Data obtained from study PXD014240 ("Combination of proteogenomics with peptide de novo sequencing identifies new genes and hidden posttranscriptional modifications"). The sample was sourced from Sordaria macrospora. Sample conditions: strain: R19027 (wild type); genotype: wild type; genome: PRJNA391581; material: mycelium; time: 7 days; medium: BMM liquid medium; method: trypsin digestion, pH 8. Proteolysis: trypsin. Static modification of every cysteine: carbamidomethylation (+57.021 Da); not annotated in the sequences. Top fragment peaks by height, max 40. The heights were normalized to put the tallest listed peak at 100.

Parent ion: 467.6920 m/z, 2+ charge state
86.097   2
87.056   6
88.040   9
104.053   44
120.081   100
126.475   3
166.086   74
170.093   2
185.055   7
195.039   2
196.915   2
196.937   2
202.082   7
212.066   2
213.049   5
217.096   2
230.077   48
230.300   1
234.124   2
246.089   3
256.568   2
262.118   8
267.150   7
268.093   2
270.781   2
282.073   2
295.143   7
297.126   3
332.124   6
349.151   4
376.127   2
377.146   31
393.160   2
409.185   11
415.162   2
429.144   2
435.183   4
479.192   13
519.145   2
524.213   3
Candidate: DNFFNMF (prob. 0.95)
Modifications: none; Precursor mass error: +0.4 ppm; Cleavages seen: 5 of 6; Organism: Sordaria macrospora; Termini: one end was not made by the enzyme; Order not fixed by the main ion series: D1-N2
Peak assignments: imm(N) = 87.056, a1 = 88.040, imm(M) = 104.053, imm(F) = 120.081, y1 = 166.086, a2 = 202.082, b2-H2O = 212.066, b2-NH3 = 213.049, b2 = 230.077, internal NF-CO = 234.124, internal NM = 246.089, internal NF = 262.118, internal FF-CO = 267.150, internal FF = 295.143, y2 = 297.126, a3 = 349.151, b3 = 377.146, y3-H2O = 393.160, internal NFF = 409.185, b4 = 524.213